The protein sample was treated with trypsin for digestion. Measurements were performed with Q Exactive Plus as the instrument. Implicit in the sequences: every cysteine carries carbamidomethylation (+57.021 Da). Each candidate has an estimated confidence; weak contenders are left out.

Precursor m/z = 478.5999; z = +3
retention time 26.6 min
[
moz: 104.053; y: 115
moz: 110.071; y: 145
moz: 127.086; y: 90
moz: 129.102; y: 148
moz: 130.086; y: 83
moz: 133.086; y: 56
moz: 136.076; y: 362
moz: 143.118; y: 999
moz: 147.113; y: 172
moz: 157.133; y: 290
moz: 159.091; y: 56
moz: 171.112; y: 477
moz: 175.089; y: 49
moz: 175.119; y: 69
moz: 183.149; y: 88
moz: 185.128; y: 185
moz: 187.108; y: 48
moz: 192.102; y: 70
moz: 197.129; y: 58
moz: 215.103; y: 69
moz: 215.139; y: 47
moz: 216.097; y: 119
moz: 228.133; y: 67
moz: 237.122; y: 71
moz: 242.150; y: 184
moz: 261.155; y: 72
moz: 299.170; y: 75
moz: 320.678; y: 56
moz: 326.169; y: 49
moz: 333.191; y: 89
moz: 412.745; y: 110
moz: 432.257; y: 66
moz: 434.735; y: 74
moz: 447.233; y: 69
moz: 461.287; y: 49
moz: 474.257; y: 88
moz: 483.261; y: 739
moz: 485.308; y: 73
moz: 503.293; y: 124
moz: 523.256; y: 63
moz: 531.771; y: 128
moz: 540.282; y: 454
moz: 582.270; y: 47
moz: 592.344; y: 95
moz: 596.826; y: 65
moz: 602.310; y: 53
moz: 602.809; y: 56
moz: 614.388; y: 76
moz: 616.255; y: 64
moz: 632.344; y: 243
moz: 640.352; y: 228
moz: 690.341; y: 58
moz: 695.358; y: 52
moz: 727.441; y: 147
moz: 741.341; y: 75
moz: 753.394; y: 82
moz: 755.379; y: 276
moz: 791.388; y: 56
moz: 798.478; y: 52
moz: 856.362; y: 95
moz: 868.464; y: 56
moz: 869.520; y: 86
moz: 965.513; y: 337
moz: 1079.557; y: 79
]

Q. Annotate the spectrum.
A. 143.12 [a2], 483.26 [y9++], 171.11 [b2], 540.28 [y10++], 965.51 [y9], 157.13 [internal AI-CO], 755.38 [y7], 632.34 [y12++], 640.35 [y6], 185.13 [internal AI], 242.15 [b3], 110.07 [imm H], 531.77 [y10-NH3++], 503.29 [y5], 474.26 [y9-H2O++], 1079.56 [y10], 299.17 [internal AIN], 434.74 [y8++], 175.12 [y1], 228.13 [internal IN], 432.26 [y4], 596.83 [y11++], 320.68 [y6++], 868.46 [y8], 326.17 [internal PLD], 187.11 [internal VS]

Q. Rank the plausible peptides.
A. AVAINPLDHAAVSR
Estimated confidence: firm

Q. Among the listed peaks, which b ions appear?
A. b2 and b3.

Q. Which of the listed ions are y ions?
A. y1, y4, y5, y6, y7, y8, y9, y10, y11 and y12.

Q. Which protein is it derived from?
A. Vinculin (NEZAVI_LOCUS1049, A0A9P0GZY2), residues 696 to 709.

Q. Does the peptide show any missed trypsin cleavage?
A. No missed sites.